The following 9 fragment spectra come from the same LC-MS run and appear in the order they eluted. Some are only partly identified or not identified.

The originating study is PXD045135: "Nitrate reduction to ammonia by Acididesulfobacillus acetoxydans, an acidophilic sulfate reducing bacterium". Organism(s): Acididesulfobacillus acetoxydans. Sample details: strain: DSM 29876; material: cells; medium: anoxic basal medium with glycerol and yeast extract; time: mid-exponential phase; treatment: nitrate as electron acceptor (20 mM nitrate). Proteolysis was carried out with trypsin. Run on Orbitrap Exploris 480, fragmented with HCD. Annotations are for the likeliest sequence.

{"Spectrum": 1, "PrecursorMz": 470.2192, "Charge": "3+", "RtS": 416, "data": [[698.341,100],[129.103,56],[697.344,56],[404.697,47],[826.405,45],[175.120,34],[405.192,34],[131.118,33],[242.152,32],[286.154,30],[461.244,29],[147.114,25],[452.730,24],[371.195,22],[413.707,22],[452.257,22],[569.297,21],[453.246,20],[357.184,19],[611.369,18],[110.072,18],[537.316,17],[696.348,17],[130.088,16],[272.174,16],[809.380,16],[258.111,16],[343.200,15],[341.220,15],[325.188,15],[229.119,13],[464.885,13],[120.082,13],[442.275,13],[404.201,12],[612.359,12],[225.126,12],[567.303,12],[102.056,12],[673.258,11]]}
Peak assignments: nothing assigned
Candidate sequences: not identified

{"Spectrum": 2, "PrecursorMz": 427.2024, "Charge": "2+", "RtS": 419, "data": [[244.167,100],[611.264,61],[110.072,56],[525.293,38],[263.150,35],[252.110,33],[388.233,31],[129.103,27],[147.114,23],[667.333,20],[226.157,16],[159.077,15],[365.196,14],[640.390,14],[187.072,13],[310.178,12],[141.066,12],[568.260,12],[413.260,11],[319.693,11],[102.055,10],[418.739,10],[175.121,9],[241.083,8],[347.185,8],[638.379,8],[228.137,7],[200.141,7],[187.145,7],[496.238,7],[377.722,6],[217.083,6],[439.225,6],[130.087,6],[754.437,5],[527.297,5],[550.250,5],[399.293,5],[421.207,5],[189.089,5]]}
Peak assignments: 129.10 (y1-H2O), 147.11 (y1), 667.33 (y5), 159.08 (a2), 187.07 (b2), 310.18 (y2), 568.26 (y4), 102.06 (immonium E), 439.23 (y3), 130.09 (y1-NH3), 550.25 (y4-H2O), 421.21 (y3-H2O)
Candidate sequences:
- GEVEEYK [95%]
Explained intensity: 22%

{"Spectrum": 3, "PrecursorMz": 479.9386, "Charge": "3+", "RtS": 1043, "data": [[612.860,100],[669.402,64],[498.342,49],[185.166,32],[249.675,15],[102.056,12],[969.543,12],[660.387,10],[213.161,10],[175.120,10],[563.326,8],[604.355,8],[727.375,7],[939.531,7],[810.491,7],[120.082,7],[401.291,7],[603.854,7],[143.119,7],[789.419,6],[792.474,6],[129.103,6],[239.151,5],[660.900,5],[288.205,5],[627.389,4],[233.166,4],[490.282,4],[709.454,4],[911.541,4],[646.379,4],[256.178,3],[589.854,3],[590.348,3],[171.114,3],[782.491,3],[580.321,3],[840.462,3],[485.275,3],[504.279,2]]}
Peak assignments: nothing assigned
Candidate sequences: not identified

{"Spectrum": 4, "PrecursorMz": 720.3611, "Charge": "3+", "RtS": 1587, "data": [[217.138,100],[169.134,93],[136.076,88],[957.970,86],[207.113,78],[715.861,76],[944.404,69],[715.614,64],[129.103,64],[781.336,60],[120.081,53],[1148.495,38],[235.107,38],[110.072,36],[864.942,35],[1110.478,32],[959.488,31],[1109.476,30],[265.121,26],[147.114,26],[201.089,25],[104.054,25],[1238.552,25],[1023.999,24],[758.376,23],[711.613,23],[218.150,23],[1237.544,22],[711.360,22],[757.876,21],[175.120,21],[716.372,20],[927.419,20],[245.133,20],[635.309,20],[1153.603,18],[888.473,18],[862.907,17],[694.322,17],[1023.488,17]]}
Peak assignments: 217.14 (a2), 957.97 (y19++), 129.10 (y1-H2O), 110.07 (immonium H), 864.94 (y17++), 147.11 (y1), 104.05 (immonium M), 758.38 (y15++ M+1), 218.15 (y2), 757.88 (y15++), 245.13 (b2), 1153.60 (y12), 888.47 (y9), 1023.49 (y20++)
Candidate sequences:
- LMGETLTEMGHAVNSEAAVAK [90%]
Explained intensity: 33%

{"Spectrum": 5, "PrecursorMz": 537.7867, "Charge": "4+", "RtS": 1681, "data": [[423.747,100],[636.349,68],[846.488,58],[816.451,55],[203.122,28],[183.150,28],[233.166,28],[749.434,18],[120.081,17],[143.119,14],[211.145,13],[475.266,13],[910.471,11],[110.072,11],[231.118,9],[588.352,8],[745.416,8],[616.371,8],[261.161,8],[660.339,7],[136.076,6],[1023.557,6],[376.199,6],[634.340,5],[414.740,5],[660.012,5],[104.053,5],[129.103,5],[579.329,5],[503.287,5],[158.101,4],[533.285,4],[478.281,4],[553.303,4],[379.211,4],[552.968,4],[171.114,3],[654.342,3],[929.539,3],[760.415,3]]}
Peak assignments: 120.08 (immonium F), 143.12 (a2), 110.07 (immonium H), 634.34 (y5), 660.01 (y18+++), 104.05 (immonium M), 533.29 (y4), 553.30 (y15+++ M+1), 552.97 (y15+++), 171.11 (b2), 760.42 (y14++)
Candidate sequences:
- GLSSFHGLIHGSLAHTMLNR [90%]
Explained intensity: 13%

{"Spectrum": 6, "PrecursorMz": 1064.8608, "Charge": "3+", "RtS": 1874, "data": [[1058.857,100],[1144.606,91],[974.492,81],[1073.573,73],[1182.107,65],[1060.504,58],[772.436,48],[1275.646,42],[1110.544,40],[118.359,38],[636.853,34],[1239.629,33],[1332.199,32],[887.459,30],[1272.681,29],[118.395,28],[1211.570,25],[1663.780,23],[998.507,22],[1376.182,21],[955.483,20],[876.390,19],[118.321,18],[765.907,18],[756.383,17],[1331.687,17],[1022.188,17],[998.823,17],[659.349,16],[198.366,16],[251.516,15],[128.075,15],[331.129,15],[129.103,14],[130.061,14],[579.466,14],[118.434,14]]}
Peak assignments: 1058.86 (precursor-H2O+++), 1144.61 (y10), 974.49 (y8), 1073.57 (y9), 1182.11 (y20++), 1060.50 (b19++), 772.44 (y6), 636.85 (y11++), 1239.63 (y21++), 1332.20 (y23++ M+1), 887.46 (y7), 1272.68 (y11), 1663.78 (b15), 756.38 (y13-H2O++), 1331.69 (y23++), 659.35 (y5), 331.13 (ENS internal)
Candidate sequences:
- EAENSLADYRAQLSDQEKAVSDLQENLR [90%]
Explained intensity: 64%

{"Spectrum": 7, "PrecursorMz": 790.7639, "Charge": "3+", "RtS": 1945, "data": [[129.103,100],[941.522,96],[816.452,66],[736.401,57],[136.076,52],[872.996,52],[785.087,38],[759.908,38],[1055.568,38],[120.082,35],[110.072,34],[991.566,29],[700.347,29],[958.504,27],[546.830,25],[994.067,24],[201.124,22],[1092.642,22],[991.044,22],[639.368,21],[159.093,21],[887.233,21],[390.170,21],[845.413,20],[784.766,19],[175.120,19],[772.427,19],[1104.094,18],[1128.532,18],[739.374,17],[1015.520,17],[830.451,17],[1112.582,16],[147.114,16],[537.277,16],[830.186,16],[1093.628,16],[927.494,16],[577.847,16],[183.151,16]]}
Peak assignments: 941.52 (y17++), 816.45 (y15++), 736.40 (y20+++), 136.08 (immonium Y), 873.00 (y16++), 785.09 (precursor-NH3+++), 759.91 (y14++), 1055.57 (y19++), 120.08 (immonium F), 110.07 (immonium H), 201.12 (IS internal), 991.04 (y18++), 390.17 (b3), 784.77 (precursor-H2O+++), 175.12 (y1), 1104.09 (y20++), 739.37 (b6)
Candidate sequences:
- YPEVHIISGLSNVSFGLPERR [90%]
Explained intensity: 54%

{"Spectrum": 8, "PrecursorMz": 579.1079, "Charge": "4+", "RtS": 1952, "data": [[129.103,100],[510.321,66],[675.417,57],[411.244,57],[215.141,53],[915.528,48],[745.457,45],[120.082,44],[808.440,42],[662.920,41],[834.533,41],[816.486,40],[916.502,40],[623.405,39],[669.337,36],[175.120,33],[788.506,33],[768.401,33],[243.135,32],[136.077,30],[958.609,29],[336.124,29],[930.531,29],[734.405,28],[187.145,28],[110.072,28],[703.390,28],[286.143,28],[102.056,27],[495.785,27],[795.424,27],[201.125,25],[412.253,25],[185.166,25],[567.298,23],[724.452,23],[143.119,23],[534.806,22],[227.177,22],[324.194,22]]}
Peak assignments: 129.10 (a2), 675.42 (y6), 662.92 (y13++), 175.12 (y1), 788.51 (y7), 136.08 (immonium Y), 958.61 (y9), 534.81 (b10-H2O++)
Candidate sequences:
- VGDYLVLTKPLGVGIITTGIKR [60%]

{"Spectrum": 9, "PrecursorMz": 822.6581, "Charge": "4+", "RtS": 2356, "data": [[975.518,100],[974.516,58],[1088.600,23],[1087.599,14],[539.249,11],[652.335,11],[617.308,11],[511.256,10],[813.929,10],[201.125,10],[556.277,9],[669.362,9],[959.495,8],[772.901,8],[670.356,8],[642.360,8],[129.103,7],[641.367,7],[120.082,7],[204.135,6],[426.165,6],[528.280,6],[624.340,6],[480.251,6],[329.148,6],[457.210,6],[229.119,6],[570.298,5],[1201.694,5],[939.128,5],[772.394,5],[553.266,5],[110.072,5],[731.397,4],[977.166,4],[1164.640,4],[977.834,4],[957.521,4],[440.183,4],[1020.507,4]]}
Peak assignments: 201.13 (a2), 959.50 (y8), 129.10 (y1-H2O), 120.08 (immonium F), 480.25 (y8++), 229.12 (b2), 939.13 (y25+++), 110.07 (immonium H), 1020.51 (y27+++)
Candidate sequences:
- EVMLGIRPEFINDDAAFMAAHPDWTLEAK [60%]